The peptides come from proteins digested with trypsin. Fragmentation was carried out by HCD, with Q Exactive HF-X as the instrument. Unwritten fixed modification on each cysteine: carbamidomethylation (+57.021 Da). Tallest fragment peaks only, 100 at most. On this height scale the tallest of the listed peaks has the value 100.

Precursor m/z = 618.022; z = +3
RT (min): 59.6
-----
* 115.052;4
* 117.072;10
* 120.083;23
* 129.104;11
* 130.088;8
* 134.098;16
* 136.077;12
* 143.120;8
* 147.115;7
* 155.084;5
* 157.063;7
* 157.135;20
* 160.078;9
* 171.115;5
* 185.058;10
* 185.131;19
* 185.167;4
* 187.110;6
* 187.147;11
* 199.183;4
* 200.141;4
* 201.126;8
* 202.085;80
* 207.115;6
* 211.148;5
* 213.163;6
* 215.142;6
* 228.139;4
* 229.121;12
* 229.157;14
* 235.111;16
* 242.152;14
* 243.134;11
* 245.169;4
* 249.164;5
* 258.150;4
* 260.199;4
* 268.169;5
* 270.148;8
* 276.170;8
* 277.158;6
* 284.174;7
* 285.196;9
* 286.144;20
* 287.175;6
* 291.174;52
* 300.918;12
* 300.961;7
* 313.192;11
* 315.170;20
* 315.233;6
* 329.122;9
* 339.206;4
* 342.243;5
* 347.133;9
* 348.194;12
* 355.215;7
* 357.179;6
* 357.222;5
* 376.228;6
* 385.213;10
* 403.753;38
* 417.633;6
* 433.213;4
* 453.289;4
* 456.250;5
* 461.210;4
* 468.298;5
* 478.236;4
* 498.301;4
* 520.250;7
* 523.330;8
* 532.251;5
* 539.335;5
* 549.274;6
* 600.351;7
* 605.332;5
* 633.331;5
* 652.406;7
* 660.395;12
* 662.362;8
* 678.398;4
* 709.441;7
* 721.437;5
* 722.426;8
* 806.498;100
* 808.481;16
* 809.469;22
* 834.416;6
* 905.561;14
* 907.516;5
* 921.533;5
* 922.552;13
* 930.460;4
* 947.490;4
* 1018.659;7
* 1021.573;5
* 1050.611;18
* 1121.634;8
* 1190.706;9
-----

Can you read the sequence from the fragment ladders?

Precursor m/z 618.022, charge 3+, neutral mass 1851.044 Da.

y series (read from the C-terminus; start 19.018, water plus a proton):
y1 147.115: +128.097 = K
y2 284.174: +137.059 = H
y3 355.215: +71.041 = A
y4 468.298: +113.083 = L/I
y5 539.335: +71.037 = A
y7 709.441: +170.106 = possibly A + V, or G + L/I (order not shown)
y8 806.498: +97.057 = P
y9 905.561: +99.063 = V
y10 1018.659: +113.098 = L/I
y12 1190.706: +172.047 = possibly D + G (order not shown)
Subtracting the last y ion from MH+: 661.35 = an unread stretch

Take a proton (1.007) as the start and read the b series from the N-terminus:
b2 202.085: +201.078 = possibly N + S (order not shown)
b3 315.170: +113.085 = L/I
b4 478.236: +163.066 = Y
b5 549.274: +71.038 = A
b6 662.362: +113.088 = L/I
b8 834.416: +172.054 = possibly D + G (order not shown)
b9 947.490: +113.074 = L/I

Partial sequence: <gap 201.078>LYAL<gap 172.054>LVP<gap 170.106>ALAHK. Mass does not tell L from I, so L stands for either.

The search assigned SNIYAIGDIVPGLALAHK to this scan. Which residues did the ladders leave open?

The gap of 201.078 is SN, calculated 201.075.
The gap of 172.054 is GD, calculated 172.048.
The gap of 170.106 is GL, calculated 170.106.
The peptide's calculated mass is 1851.025 Da.

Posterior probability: 0.99
Fragment assignments: y1 +K 147.115, y2 +H 284.174, y3 +A 355.215, y4 +L 468.298, y5 +A 539.335, y7 +GL 709.441, y8 +P 806.498, y8^2+ 403.753, y9 +V 905.561, y9^2+ 453.289, y10 +I 1018.659, y12 +GD 1190.706, y13^2+ +I 652.406, b2 +SN 202.085, b3 +I 315.170, b4 +Y 478.236, b5 +A 549.274, b6 +I 662.362, b8 +GD 834.416, b9 +I 947.490, y1-H2O 129.104, y1-NH3 130.088, b2-NH3 185.058, b4-NH3 461.210, b5-NH3 532.251, b9-NH3 930.460, a3 287.175, internal AIG 242.152, internal PGL 268.169, internal IGD 286.144, internal PGLA 339.206, internal IYA 348.194, internal AIGD 357.179, internal GDIV 385.213, internal PGLALA 523.330, imm. Y 136.077